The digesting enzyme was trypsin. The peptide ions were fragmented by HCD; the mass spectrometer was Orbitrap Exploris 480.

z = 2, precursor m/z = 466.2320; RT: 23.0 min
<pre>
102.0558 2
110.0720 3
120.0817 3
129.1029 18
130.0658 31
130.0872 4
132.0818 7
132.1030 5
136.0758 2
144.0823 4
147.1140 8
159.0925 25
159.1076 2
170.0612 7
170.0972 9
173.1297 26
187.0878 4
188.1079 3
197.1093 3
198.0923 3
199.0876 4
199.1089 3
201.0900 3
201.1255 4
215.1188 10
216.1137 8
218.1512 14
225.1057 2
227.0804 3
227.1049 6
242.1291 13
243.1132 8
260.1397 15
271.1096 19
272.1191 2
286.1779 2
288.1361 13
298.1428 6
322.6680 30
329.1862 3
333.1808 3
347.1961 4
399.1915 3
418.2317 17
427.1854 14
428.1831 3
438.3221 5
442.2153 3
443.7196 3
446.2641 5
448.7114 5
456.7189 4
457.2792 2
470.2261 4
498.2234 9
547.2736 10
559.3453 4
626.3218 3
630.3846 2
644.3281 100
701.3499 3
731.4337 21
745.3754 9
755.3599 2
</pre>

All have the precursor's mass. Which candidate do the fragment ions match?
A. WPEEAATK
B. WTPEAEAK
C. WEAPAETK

Select B (WTPEAEAK). Count of matched b and y ions: 3 for A, 9 for B and 2 for C.

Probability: 99%
Annotation: 102.0558 (immonium E) | 129.1029 (y1-H2O) | 130.0872 (y1-NH3) | 147.1140 (y1) | 159.0925 (immonium W) | 199.1089 (TP internal) | 201.0900 (EA internal) | 201.1255 (y2-NH3) | 218.1512 (y2) | 227.1049 (PE internal) | 260.1397 (a2) | 288.1361 (b2) | 298.1428 (PEA internal) | 322.6680 (y6++) | 329.1862 (y3-H2O) | 347.1961 (y3) | 399.1915 (TPEA internal) | 418.2317 (y4) | 427.1854 (PEAE internal) | 498.2234 (PEAEA internal) | 547.2736 (y5) | 626.3218 (y6-H2O) | 644.3281 (y6) | 745.3754 (y7)